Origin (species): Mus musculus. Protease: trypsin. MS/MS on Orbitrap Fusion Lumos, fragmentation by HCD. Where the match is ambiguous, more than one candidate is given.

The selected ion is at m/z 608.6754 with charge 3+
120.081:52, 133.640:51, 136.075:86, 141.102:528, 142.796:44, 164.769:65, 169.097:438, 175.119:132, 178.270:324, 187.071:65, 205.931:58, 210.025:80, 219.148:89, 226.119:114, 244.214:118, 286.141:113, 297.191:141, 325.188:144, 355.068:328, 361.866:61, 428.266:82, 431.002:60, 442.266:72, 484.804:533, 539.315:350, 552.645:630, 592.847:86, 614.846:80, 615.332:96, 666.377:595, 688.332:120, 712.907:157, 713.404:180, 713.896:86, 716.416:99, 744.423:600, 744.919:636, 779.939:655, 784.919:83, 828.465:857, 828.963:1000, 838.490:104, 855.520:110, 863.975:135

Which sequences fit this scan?
PAPAGVFTDIPISNIRR
Posterior probability: 0.99

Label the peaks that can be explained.
120.081,imm. F
141.102,a2
169.097,b2
175.119,y1
226.119,int PAG
325.188,int PAGV
428.266,y7 2+
484.804,y8 2+
552.645,y15 3+
592.847,y10 2+
666.377,y11 2+
744.423,y13 2+
744.919,y13 2+ M+1
779.939,y14 2+
828.465,y15 2+
828.963,y15 2+ M+1
838.490,y7-NH3
855.520,y7
863.975,y16 2+